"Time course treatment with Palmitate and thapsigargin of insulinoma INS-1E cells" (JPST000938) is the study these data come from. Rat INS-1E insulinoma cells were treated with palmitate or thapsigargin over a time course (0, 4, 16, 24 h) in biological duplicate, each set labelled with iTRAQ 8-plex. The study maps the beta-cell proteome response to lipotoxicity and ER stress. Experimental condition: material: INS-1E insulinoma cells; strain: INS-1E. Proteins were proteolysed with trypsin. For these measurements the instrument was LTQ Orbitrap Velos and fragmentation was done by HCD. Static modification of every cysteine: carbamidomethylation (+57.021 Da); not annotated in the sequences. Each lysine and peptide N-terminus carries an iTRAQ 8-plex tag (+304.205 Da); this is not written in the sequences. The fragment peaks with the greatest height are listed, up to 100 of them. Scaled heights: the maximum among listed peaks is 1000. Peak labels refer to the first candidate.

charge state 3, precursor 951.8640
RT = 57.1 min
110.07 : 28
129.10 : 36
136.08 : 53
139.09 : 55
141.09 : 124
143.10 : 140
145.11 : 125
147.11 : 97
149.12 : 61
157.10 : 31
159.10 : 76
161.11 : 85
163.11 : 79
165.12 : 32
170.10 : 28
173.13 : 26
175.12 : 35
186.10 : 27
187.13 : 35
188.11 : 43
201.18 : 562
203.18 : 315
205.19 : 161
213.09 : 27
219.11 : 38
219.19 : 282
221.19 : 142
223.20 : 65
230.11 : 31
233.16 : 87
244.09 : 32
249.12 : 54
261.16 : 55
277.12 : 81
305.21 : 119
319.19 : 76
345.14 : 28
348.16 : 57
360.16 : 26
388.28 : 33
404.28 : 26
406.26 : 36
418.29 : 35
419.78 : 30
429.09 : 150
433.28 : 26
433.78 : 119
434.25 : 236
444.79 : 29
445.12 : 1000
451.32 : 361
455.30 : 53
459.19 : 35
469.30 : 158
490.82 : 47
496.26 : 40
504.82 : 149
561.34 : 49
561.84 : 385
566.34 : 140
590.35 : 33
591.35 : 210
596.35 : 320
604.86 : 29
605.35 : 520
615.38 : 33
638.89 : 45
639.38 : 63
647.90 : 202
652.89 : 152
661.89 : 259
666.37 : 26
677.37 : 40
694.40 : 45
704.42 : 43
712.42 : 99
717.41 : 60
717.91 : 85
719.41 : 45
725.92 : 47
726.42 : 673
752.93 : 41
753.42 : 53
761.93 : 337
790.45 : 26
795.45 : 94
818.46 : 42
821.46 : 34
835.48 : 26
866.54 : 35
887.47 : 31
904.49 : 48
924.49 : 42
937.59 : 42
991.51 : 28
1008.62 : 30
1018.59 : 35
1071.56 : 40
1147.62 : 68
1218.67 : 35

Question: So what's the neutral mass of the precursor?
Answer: Neutral mass = 3 × (m/z − 1.00728) = 2852.570 Da.

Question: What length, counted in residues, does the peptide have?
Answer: The peptide is 17 residues long.

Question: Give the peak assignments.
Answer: 219.11 is int. AF | 230.11 is int. TQ | 233.16 is int. FI-28 | 244.09 is int. QD | 249.12 is int. FE-28 | 261.16 is int. FI | 277.12 is int. FE | 305.21 is cleaved tag | 345.14 is int. TQD | 348.16 is int. EAF | 406.26 is a1 | 433.78 is b2(2+) | 434.25 is b1 | 451.32 is y1 | 469.30 is b3(2+) | 504.82 is b4(2+) | 561.84 is b5(2+) | 566.34 is y2 | 596.35 is b6-18(2+) | 605.35 is b6(2+) | 652.89 is b7-18(2+) | 661.89 is b7(2+) | 677.37 is y3-17 | 694.40 is y3 | 717.41 is b8-18(2+) | 717.91 is b8-17(2+) | 726.42 is b8(2+) | 752.93 is b9-18(2+) | 753.42 is b9-17(2+) | 761.93 is b9(2+) | 795.45 is y4 | 866.54 is b2 | 924.49 is y5 | 937.59 is b3 | 1008.62 is b4 | 1071.56 is y6

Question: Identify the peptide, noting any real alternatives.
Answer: EKAANSLEAFIFETQDK (firm)

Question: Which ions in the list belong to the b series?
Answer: b1, b2, b3, b4, b5, b6, b7, b8 and b9.

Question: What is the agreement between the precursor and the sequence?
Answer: The theoretical value, m/z 951.8635, yields a relative error of +0.5 ppm.